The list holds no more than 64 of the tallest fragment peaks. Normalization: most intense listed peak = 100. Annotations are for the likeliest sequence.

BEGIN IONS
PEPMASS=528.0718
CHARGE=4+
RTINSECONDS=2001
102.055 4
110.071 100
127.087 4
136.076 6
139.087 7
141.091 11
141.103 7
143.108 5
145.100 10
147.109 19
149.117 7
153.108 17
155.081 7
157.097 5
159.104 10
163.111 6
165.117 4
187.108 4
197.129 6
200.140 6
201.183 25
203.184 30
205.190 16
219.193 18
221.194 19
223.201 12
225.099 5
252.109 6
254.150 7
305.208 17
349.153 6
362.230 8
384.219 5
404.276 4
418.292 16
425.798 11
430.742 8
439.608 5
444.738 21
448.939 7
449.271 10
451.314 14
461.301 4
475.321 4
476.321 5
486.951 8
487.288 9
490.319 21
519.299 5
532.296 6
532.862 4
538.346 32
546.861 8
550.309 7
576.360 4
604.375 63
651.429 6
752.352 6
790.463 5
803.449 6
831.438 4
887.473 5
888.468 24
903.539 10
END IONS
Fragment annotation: 451.31 [y1] | 538.35 [y2] | 651.43 [y3] | 418.29 [b1] | 425.80 [b2(2+)] | 490.32 [b3(2+)] | 546.86 [b4(2+)] | 604.38 [b5(2+)] | 448.94 [b6(3+)] | 486.95 [b7(3+)] | 102.06 [immonium E] | 110.07 [immonium H] | 305.21 [whole tag] | 449.27 [b6(3+) iso1] | 487.29 [b7(3+) iso1]
Peptide call: [iTRAQ8plex]-IK[iTRAQ8plex]ELDHNISK[iTRAQ8plex]
Confidence: 99%
Runners-up: none in contention
Monoisotopic mass: 2108.2722 Da; Precursor error: -6.7 ppm; Observed mass: 2108.258 Da

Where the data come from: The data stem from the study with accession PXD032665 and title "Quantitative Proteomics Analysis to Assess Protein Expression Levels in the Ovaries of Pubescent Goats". Species of origin: Capra hircus. Sample details: strain: Anhui white goat; material: ovary; itraq mix: prepubertal and pubertal ovaries. Digestion enzyme: trypsin. MS used: Q Exactive HF.